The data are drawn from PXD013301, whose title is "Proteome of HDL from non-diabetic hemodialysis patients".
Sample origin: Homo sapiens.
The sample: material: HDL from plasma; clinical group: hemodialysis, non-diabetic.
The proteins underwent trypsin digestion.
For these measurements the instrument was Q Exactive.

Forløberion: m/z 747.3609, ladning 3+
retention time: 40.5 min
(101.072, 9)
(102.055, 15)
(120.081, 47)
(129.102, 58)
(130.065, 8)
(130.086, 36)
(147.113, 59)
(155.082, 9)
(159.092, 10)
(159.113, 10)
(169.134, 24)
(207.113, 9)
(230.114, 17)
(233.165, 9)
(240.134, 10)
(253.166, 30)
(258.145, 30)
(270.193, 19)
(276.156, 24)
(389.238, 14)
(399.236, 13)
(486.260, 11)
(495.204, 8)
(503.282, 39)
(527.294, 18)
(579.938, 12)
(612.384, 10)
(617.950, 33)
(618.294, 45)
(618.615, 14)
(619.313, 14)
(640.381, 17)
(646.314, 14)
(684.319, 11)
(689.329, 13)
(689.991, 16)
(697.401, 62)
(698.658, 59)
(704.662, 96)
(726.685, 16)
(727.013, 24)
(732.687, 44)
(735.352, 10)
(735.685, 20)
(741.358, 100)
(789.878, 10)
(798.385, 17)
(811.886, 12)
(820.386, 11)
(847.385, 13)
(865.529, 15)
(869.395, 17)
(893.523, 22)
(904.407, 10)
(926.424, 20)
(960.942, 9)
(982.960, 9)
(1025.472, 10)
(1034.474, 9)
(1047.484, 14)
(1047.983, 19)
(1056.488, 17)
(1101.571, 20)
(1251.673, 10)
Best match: no reliable match
Observed mass: 2239.061 Da